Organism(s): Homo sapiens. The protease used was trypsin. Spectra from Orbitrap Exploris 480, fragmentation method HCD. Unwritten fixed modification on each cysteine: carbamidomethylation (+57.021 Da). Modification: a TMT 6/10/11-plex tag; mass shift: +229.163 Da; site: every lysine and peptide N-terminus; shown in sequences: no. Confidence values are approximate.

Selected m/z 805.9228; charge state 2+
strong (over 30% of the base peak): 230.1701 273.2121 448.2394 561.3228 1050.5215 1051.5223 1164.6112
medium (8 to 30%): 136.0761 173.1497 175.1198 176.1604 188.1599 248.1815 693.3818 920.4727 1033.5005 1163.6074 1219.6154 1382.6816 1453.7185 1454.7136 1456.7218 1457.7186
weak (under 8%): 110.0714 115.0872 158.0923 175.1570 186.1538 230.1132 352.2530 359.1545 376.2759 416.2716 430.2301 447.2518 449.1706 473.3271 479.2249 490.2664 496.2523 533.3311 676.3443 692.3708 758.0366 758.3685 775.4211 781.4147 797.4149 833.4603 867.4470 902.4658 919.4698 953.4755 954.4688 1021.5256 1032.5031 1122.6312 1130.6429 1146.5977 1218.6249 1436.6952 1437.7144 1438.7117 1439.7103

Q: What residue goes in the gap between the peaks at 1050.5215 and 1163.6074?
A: The distance between the peaks is 113.0859, which fits the residue mass of leucine or isoleucine (L/I), 113.0841.

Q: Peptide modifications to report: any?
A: Yes, list dioxidation on W1.

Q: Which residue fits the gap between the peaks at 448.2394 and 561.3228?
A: The gap is 113.0834, which matches leucine or isoleucine (L/I), residue mass 113.0841.

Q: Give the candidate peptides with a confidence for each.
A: W(+31.99)LPSSSPVTGYR (probable)

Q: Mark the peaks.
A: 448.2394 b1, 230.1701 cleaved tag, 1050.5215 y10, 561.3228 b2, 1163.6074 y11, 175.1198 y1, 136.0761 immonium Y, 1033.5005 y10-NH3, 158.0923 y1-NH3, 797.4149 p-NH3^2, 953.4755 y9, 1032.5031 y10-H2O, 692.3708 y6, 479.2249 y4-NH3, 533.3311 a2, 919.4698 b6, 496.2523 y4, 359.1545 internal PSSS

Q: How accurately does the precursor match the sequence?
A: The calculated m/z equals 805.9224; accordingly, the error equals +0.5 ppm.